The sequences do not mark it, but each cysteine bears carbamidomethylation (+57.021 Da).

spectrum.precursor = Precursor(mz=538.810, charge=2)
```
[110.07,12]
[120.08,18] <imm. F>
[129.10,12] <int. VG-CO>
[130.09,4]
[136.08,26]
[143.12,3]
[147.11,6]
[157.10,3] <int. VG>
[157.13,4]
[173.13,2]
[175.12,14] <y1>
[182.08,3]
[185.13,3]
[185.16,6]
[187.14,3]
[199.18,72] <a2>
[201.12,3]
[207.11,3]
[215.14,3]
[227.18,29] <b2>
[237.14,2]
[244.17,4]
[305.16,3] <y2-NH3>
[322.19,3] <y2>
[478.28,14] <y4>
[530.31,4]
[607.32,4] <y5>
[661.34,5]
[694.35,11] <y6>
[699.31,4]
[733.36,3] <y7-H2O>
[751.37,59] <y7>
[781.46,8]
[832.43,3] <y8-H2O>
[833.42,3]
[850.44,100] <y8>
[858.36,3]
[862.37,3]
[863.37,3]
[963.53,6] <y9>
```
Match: LIVGSEGVFR (0.99)
Mods: none
Intensity explained: 74%
Backbone bonds with an ion: 8 of 9
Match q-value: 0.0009
Neutral mass: 1075.605 Da
Residues the ladder does not order: G7-V8

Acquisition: The proteins had been digested by trypsin. Recorded with HCD fragmentation (instrument: Orbitrap Exploris 480).